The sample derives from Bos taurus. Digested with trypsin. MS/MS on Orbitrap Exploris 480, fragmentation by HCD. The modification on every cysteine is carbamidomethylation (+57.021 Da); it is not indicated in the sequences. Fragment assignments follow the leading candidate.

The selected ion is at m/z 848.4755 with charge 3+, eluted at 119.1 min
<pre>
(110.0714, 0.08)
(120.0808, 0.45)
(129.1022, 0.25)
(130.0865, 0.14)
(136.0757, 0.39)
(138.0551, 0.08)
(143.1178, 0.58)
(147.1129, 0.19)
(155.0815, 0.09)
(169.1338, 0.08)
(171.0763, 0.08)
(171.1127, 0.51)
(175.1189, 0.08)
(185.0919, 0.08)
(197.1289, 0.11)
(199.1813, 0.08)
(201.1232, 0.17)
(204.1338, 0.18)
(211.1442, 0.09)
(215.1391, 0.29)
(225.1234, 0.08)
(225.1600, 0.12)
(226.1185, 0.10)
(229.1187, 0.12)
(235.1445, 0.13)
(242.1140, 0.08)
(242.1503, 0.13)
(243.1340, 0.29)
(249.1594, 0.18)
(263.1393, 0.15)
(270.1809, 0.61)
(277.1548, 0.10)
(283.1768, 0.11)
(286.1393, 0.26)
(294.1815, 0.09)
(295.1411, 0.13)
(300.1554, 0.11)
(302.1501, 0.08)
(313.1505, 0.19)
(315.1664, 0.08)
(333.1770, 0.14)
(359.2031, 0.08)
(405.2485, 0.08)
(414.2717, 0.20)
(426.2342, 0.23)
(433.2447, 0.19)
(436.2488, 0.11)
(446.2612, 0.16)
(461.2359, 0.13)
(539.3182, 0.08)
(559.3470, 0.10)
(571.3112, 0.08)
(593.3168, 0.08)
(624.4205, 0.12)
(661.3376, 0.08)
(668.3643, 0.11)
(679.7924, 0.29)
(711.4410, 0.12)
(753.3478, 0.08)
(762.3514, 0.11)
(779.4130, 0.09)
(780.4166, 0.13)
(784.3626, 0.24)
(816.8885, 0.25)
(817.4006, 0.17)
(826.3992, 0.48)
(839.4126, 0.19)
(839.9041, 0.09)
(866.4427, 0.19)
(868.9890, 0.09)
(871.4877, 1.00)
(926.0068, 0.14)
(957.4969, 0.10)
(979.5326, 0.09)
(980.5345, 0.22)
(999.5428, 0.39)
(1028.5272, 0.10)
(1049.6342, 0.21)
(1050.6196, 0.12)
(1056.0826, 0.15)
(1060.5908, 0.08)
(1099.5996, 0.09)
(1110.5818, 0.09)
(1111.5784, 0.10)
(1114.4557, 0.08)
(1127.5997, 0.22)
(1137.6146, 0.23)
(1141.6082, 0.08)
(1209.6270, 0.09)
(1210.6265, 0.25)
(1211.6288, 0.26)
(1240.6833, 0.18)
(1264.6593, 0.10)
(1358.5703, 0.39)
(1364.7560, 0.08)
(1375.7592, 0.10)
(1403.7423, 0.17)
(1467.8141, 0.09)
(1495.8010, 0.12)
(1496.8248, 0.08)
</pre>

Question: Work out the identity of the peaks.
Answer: 147.1129 is y_1; 204.1338 is y_2; 333.1770 is y_3; 446.2612 is y_4; 559.3470 is y_5; 871.4877 is y_8; 436.2488 is y_8 2+; 868.9890 is y_17 2+; 926.0068 is y_18 2+; 999.5428 is y_19 2+; 1056.0826 is y_20 2+; 1137.6146 is y_21 2+; 171.1127 is b_2; 270.1809 is b_3; 433.2447 is b_4; 129.1022 is y_1-H2O; 130.0865 is y_1-NH3; 315.1664 is y_3-H2O; 1099.5996 is b_10-H2O; 143.1178 is a_2; 405.2485 is a_4; 295.1411 is internal PSQ-H2O; 300.1554 is internal LEG; 313.1505 is internal PSQ; 426.2342 is internal PSQI; 539.3182 is internal PSQIL; 668.3643 is internal PSQILE; 120.0808 is imm F; 136.0757 is imm Y

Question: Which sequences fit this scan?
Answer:
1. GIVYIFNGRPTGLNAVPSQILEGK | strong

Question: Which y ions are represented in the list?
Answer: y1, y2, y3, y4, y5, y8, y17, y18, y19, y20 and y21.